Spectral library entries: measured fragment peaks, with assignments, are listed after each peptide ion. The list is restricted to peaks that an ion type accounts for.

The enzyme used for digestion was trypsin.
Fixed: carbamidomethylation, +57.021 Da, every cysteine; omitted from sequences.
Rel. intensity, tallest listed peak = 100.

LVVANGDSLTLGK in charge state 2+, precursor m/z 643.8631
312.232 22 b3
317.216 13 y3
355.266 4 a4
383.258 9 b4
418.266 11 y4
469.310 6 a5
488.252 4 y10++
488.753 4 y10++ M+1
497.299 8 b5
528.779 5 y11-H2O++
531.345 5 y5
733.408 9 y7
790.427 58 y8
887.438 7 y9-NH3
904.469 88 y9
975.511 73 y10
1057.552 9 y11-NH3
1074.574 100 y11
ID confidence: 99%

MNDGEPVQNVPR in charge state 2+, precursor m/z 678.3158
246.088 2 b2
272.168 7 y2
287.095 3 internal NDG
344.082 2 b3-NH3
361.111 10 b3
371.243 2 y3
401.111 2 b4-NH3
405.229 2 y7++
485.273 2 y4
489.753 2 y9-NH3++
519.179 5 a5
529.162 2 b5-H2O
530.150 8 b5-NH3
547.176 29 b5
547.258 2 y10-NH3++
612.798 16 y11++
613.334 16 y5
626.213 2 b6-H2O
726.266 2 b7-NH3
743.300 7 b7
792.422 2 y7-NH3
809.458 100 y7
871.361 1 b8
921.473 2 y8-NH3
938.511 2 y8
995.519 5 y9
1093.515 1 y10-NH3
1110.554 2 y10
1355.622 62 precursor
ID confidence: 99%